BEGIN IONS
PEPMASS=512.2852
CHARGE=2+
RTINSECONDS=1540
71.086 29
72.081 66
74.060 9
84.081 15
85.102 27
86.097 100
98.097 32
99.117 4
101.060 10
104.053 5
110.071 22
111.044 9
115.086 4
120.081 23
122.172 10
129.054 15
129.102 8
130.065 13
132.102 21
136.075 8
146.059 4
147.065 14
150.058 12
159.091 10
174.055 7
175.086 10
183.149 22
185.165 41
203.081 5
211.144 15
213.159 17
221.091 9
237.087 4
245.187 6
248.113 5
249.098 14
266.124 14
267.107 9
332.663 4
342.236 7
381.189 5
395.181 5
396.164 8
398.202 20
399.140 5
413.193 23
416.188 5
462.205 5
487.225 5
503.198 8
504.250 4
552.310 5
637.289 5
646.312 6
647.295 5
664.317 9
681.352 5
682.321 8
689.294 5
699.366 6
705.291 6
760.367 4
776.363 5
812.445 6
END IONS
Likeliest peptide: QHFPATPLL
Probability correct: 0.98
Elemental formula: C49H74N12O12
Theoretical neutral mass: 1022.5549 Da
Error: +0.9 ppm
Intensity explained: 34%
Cleavages seen: 5 of 8
Taxon: Homo sapiens
Observed mass: 1022.556 Da
Peak annotations: y1 +L at 132.102; y2 +L at 245.187; y3 +P at 342.236; b2 +QH at 266.124; b3 +F at 413.193; b6 +PAT at 682.321; b2-H2O at 248.113; b2-NH3 at 249.098; b3-H2O at 395.181; b3-NH3 at 396.164; b6-H2O at 664.317; b6-H2O 2+ at 332.663; b7-H2O 2+ at 381.189; immonium T at 74.060; immonium L/I at 86.097; immonium H at 110.071; immonium F at 120.081

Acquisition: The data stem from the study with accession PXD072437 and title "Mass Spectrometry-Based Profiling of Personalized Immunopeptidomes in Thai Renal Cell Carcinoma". The sample was obtained from Homo sapiens. Enzyme field: none; sample not digested. Spectra were acquired on Q Exactive HF.